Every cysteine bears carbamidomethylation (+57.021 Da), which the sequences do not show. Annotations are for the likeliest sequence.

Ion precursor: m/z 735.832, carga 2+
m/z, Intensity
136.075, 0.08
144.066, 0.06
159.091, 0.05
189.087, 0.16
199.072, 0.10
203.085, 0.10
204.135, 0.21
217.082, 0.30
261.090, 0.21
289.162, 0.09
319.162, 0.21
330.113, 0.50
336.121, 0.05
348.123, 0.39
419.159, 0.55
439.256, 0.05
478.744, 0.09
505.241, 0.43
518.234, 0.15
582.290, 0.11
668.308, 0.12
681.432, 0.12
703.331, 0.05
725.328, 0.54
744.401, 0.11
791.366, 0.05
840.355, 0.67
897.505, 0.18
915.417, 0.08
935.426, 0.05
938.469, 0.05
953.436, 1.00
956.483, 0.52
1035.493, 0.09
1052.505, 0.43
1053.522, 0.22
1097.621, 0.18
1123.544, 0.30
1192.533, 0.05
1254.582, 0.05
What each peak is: {"136.075": "imm. Y", "159.091": "imm. W", "189.087": "a2", "199.072": "b2-18", "203.085": "int MA", "204.135": "y2", "217.082": "b2", "319.162": "y3", "330.113": "b3-18", "336.121": "int DGY", "348.123": "b3", "419.159": "b4", "505.241": "y4", "518.234": "b5", "668.308": "y5", "725.328": "y6", "840.355": "y7", "935.426": "y8-18", "953.436": "y8", "1052.505": "y9", "1123.544": "y10", "1254.582": "y11"}
Ranking:
1. DTMAVIDGYWDGK, 99%
Theoretical neutral mass: 1469.6497 Da; Bonds covered: 10 of 12; Species: Trichoplusia ni; Precursor neutral mass: 1469.649 Da; Stretches of unproven order: D1-T2, G12-K13

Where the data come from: Species in the dataset: Spodoptera frugiperda and Trichoplusia ni. Experimental condition: strain: High Five; material: cells; extract: tryptic peptides, high pH reversed-phase prefractionated; method: MaxQuant Andromeda peak list, HCD FTMS. Proteins were proteolysed with trypsin. The software merged each recognised isotope cluster into one peak at charge 1.